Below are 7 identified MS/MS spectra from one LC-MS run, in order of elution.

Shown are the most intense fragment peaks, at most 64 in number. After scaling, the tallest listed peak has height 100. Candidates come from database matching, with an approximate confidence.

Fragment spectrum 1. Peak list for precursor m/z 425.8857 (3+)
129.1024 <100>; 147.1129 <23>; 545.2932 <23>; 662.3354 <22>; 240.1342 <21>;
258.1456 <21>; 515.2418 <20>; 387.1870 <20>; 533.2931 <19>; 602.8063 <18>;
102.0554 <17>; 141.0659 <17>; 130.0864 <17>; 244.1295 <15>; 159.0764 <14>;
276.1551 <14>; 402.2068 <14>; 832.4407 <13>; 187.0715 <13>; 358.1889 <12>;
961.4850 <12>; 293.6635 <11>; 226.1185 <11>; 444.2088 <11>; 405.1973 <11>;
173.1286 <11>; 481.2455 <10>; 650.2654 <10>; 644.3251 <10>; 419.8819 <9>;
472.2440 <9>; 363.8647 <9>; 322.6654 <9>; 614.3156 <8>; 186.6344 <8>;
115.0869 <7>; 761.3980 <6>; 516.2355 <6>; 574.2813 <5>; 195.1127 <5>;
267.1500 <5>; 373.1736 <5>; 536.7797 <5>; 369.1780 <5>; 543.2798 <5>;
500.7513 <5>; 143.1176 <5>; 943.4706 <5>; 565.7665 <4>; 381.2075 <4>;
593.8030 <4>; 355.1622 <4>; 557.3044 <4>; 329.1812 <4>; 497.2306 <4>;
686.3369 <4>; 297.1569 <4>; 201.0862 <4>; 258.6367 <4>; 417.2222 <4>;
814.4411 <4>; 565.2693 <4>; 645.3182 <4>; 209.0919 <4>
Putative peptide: ADKEAVEKEEK - 0.99
Peak labels:
* 102.0554 = imm E
* 129.1024 = y(1)-H2O
* 130.0864 = y(1)-NH3
* 147.1129 = y(1)
* 159.0764 = a(2)
* 187.0715 = b(2)
* 201.0862 = internal EA
* 244.1295 = internal DK
* 258.1456 = y(2)-H2O
* 258.6367 = y(4)-NH3^2+
* 267.1500 = y(4)^2+
* 276.1551 = y(2)
* 297.1569 = b(3)-H2O
* 322.6654 = y(5)-H2O^2+
* 329.1812 = internal KEA
* 355.1622 = internal DKE-H2O
* 363.8647 = y(9)^3+
* 373.1736 = internal DKE
* 381.2075 = y(6)^2+
* 387.1870 = y(3)-H2O
* 402.2068 = y(10)^3+
* 405.1973 = y(3)
* 419.8819 = p-H2O^3+
* 444.2088 = b(4)
* 472.2440 = y(8)-H2O^2+
* 481.2455 = y(8)^2+
* 497.2306 = b(5)-H2O
* 500.7513 = b(9)^2+
* 515.2418 = b(5)
* 533.2931 = y(4)
* 536.7797 = y(9)-NH3^2+
* 545.2932 = y(9)^2+
* 565.2693 = b(10)^2+
* 565.7665 = b(10)^2+ isotope
* 593.8030 = y(10)-H2O^2+
* 602.8063 = y(10)^2+
* 614.3156 = b(6)
* 644.3251 = y(5)-H2O
* 662.3354 = y(5)
* 761.3980 = y(6)
* 832.4407 = y(7)
* 943.4706 = y(8)-H2O
* 961.4850 = y(8)

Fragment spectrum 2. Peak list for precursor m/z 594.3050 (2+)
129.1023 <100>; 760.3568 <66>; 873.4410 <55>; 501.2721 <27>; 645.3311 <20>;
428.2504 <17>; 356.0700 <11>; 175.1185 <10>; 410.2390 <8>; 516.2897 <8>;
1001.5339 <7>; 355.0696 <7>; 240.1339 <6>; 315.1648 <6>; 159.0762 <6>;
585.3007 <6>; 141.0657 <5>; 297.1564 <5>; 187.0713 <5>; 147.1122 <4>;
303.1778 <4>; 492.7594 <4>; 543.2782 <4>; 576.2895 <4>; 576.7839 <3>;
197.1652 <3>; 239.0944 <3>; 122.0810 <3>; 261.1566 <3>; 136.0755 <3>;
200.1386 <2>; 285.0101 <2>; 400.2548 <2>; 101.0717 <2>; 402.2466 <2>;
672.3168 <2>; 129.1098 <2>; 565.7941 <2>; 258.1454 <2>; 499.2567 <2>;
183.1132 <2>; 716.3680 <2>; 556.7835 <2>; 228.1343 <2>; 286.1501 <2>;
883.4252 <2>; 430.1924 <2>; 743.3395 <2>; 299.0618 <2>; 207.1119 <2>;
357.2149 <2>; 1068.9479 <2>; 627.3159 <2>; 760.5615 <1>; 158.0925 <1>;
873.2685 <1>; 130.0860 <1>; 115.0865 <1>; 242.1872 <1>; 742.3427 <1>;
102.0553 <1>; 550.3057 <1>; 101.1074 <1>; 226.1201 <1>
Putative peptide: GEKIDENVQR - 0.99
Peak labels:
* 101.0717 = imm Q
* 101.1074 = imm K
* 102.0553 = imm E
* 158.0925 = y(1)-NH3
* 159.0762 = a(2)
* 175.1185 = y(1)
* 187.0713 = b(2)
* 200.1386 = internal VQ-CO
* 228.1343 = internal VQ
* 240.1339 = internal EK-H2O
* 242.1872 = internal KI
* 258.1454 = internal EK
* 286.1501 = y(2)-NH3
* 297.1564 = b(3)-H2O
* 303.1778 = y(2)
* 315.1648 = b(3)
* 357.2149 = internal KID
* 400.2548 = a(4)
* 402.2466 = y(3)
* 410.2390 = b(4)-H2O
* 428.2504 = b(4)
* 492.7594 = y(8)-NH3^2+
* 499.2567 = y(4)-NH3
* 501.2721 = y(8)^2+
* 516.2897 = y(4)
* 543.2782 = b(5)
* 556.7835 = y(9)-H2O^2+
* 565.7941 = y(9)^2+
* 585.3007 = p-H2O^2+
* 627.3159 = y(5)-H2O
* 645.3311 = y(5)
* 672.3168 = b(6)
* 742.3427 = y(6)-H2O
* 743.3395 = y(6)-NH3
* 760.3568 = y(6)
* 873.4410 = y(7)
* 1001.5339 = y(8)

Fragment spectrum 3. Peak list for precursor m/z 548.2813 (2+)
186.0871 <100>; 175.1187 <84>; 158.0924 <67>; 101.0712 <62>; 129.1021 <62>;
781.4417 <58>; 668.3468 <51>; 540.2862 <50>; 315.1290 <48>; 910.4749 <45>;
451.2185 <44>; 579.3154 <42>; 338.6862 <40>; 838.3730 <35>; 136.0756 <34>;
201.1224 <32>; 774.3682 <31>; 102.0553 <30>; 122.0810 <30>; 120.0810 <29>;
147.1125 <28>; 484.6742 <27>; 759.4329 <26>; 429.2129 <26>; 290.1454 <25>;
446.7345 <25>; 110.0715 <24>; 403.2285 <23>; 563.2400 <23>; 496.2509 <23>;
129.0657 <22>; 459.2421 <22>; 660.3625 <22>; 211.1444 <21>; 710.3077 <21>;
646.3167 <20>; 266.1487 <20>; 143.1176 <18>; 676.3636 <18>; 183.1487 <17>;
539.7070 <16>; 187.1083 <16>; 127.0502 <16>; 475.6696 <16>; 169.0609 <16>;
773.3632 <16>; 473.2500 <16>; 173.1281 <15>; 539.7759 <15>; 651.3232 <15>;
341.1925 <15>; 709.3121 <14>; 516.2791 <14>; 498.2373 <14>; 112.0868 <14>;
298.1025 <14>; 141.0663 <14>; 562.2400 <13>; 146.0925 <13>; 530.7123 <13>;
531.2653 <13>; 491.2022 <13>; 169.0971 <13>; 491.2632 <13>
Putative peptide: NAELQHIDR - 0.99
Peak labels:
* 101.0712 = imm Q
* 102.0553 = imm E
* 110.0715 = imm H
* 112.0868 = imm R-NH3
* 158.0924 = a(2)
* 169.0609 = b(2)-NH3
* 175.1187 = y(1)
* 186.0871 = b(2)
* 290.1454 = y(2)
* 298.1025 = b(3)-NH3
* 315.1290 = b(3)
* 403.2285 = y(3)
* 446.7345 = y(7)-H2O^2+
* 491.2632 = y(8)^2+
* 540.2862 = y(4)
* 651.3232 = y(5)-NH3
* 668.3468 = y(5)
* 910.4749 = y(7)

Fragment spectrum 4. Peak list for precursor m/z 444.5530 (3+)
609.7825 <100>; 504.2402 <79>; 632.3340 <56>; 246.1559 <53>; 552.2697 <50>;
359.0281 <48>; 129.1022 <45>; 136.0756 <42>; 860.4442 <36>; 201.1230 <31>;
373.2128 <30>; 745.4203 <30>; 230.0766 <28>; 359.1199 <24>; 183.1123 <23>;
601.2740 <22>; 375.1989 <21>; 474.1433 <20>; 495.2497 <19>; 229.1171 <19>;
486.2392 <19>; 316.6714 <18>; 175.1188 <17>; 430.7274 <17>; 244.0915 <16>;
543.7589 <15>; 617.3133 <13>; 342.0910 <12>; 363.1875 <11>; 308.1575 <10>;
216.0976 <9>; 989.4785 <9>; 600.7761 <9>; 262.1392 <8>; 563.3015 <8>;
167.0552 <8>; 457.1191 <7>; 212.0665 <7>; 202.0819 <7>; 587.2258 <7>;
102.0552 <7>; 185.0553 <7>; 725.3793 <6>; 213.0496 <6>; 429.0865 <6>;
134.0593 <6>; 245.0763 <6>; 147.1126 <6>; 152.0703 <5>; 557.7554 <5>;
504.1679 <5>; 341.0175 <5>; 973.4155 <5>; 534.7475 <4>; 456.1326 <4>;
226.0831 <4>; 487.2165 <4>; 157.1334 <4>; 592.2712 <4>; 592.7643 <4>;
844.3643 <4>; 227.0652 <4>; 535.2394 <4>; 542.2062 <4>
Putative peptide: LDNEDIKEEAR - 0.99
Peak labels:
* 102.0552 = imm E
* 175.1188 = y(1)
* 201.1230 = a(2)
* 202.0819 = internal DN-CO
* 216.0976 = internal NE-CO
* 226.0831 = internal NE-H2O
* 227.0652 = internal ED-H2O
* 229.1171 = b(2)
* 230.0766 = internal DN
* 244.0915 = internal NE
* 245.0763 = internal ED
* 246.1559 = y(2)
* 308.1575 = y(5)-NH3^2+
* 316.6714 = y(5)^2+
* 359.1199 = internal DNE
* 373.2128 = y(6)^2+
* 375.1989 = y(3)
* 430.7274 = y(7)^2+
* 474.1433 = internal DNED
* 487.2165 = y(4)-NH3
* 495.2497 = y(8)^2+
* 504.2402 = y(4)
* 534.7475 = b(9)-H2O^2+
* 535.2394 = b(9)-NH3^2+
* 552.2697 = y(9)^2+
* 587.2258 = b(5)
* 600.7761 = y(10)-H2O^2+
* 601.2740 = y(10)-NH3^2+
* 609.7825 = y(10)^2+
* 632.3340 = y(5)
* 745.4203 = y(6)
* 860.4442 = y(7)
* 989.4785 = y(8)

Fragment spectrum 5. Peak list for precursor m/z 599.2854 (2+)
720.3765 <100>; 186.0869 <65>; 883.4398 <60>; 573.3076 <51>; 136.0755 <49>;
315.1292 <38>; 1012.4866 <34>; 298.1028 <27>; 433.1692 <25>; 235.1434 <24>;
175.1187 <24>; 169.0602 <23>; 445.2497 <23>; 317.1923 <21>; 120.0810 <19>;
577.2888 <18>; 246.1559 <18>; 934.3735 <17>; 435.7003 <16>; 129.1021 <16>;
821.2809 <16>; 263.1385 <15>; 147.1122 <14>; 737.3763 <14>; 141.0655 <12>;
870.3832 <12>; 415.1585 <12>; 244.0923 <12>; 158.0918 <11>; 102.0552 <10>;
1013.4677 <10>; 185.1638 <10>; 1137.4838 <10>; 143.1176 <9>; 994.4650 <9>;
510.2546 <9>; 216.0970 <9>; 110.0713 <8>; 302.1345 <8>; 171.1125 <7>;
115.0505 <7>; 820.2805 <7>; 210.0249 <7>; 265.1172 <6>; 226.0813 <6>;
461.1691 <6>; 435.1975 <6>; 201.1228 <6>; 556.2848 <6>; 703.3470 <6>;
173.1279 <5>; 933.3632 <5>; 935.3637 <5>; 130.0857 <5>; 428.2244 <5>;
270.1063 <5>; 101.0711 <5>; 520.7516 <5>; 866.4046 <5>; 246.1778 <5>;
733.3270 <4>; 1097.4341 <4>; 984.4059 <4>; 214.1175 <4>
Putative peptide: ANEYFQQAAR - 0.99
Peak labels:
* 101.0711 = imm Q
* 102.0552 = imm E
* 120.0810 = imm F
* 136.0755 = imm Y
* 158.0918 = a(2)
* 169.0602 = b(2)-NH3
* 175.1187 = y(1)
* 186.0869 = b(2)
* 216.0970 = internal NE-CO
* 226.0813 = internal NE-H2O
* 244.0923 = internal NE
* 246.1559 = y(2)
* 298.1028 = b(3)-NH3
* 315.1292 = b(3)
* 317.1923 = y(3)
* 428.2244 = y(4)-NH3
* 445.2497 = y(4)
* 461.1691 = b(4)-NH3
* 556.2848 = y(5)-NH3
* 573.3076 = y(5)
* 703.3470 = y(6)-NH3
* 720.3765 = y(6)
* 883.4398 = y(7)
* 994.4650 = y(8)-H2O
* 1012.4866 = y(8)

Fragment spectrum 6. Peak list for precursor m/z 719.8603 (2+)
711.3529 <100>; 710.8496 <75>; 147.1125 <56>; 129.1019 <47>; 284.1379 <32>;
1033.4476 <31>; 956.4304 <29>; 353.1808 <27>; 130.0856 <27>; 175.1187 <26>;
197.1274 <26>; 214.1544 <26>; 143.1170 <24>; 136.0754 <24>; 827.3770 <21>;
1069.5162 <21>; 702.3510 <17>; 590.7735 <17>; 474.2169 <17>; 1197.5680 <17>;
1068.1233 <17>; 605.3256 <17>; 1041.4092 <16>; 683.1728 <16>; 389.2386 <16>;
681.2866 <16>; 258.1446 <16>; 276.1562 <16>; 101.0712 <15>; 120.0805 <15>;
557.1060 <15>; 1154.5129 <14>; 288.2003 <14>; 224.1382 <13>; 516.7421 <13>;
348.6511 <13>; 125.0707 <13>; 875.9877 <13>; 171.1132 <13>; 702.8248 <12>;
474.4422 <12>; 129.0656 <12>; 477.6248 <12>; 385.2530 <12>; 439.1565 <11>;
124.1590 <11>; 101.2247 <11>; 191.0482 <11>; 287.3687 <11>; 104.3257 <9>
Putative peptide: QLQLEHDADLEK - 0.99
Peak labels:
* 101.0712 = a(1)
* 129.1019 = y(1)-H2O
* 130.0856 = y(1)-NH3
* 147.1125 = y(1)
* 214.1544 = a(2)
* 224.1382 = b(2)-H2O
* 258.1446 = y(2)-H2O
* 276.1562 = y(2)
* 353.1808 = b(3)-NH3
* 389.2386 = y(3)
* 439.1565 = internal HDAD
* 516.7421 = b(9)-H2O^2+
* 590.7735 = y(10)-NH3^2+
* 710.8496 = p-H2O^2+
* 711.3529 = p-NH3^2+
* 827.3770 = y(7)
* 956.4304 = y(8)
* 1033.4476 = b(9)-NH3
* 1069.5162 = y(9)
* 1197.5680 = y(10)

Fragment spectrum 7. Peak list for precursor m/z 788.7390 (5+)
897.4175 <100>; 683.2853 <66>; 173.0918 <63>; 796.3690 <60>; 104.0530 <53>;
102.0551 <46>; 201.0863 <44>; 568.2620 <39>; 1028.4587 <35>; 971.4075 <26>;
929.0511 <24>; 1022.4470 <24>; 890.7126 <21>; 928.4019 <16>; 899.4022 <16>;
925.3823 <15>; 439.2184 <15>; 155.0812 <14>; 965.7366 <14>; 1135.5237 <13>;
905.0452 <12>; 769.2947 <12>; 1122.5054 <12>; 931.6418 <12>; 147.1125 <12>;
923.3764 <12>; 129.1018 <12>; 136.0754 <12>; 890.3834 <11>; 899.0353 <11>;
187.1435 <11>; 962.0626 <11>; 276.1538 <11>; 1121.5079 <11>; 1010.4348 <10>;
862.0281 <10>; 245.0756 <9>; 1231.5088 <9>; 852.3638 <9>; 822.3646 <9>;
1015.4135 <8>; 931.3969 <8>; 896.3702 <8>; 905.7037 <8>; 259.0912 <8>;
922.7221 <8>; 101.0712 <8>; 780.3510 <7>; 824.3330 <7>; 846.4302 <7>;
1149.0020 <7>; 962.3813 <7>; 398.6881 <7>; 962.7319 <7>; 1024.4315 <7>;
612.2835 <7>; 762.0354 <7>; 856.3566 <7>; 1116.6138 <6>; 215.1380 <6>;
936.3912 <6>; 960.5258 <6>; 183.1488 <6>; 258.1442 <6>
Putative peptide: AEGENHVDAVVTEDGEKKEEEEEDNEMTLDEYEK - 0.90
Peak labels:
* 102.0551 = imm E
* 104.0530 = imm M
* 129.1018 = y(1)-H2O
* 136.0754 = imm Y
* 147.1125 = y(1)
* 173.0918 = a(2)
* 187.1435 = internal TL-CO
* 201.0863 = b(2)
* 215.1380 = internal TL
* 245.0756 = internal ED
* 258.1442 = y(2)-H2O
* 259.0912 = internal EE
* 276.1538 = y(2)
* 398.6881 = y(6)^2+
* 439.2184 = y(3)
* 568.2620 = y(4)
* 683.2853 = y(5)
* 796.3690 = y(6)
* 890.3834 = b(24)^3+
* 890.7126 = b(24)^3+ isotope
* 897.4175 = y(7)
* 923.3764 = b(9)
* 928.4019 = b(25)^3+
* 971.4075 = b(26)^3+
* 1010.4348 = y(8)-H2O
* 1022.4470 = b(10)
* 1028.4587 = y(8)
* 1121.5079 = b(11)
* 1122.5054 = b(11) isotope
Likely interfering peptide: DM(ox)AVHGGNFQGTPIGVSMDNM(ox)R (3+), giving y(6) 769.2947, y(8) 925.3823, y(10) 1135.5237, b(12) 1231.5088

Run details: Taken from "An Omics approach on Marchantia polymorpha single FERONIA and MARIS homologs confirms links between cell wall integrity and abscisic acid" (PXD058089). The sample analysed here came from Marchantia polymorpha. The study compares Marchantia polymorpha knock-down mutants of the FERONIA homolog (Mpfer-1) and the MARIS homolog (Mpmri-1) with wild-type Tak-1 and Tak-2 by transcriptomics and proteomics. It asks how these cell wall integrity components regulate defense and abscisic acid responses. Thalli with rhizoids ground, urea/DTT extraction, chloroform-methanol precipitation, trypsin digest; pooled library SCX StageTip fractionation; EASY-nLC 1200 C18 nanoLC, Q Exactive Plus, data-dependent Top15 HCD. Sample conditions: run type: fraction series; material: thallus with rhizoids; pooled conditions: Tak-1, Tak-2, Mpfer-1, Mpmri-1; extract: strong cation exchange fractionation; fraction: SCX fraction 6. Protein cleavage by trypsin. For these measurements the instrument was Q Exactive Plus and fragmentation was done by HCD.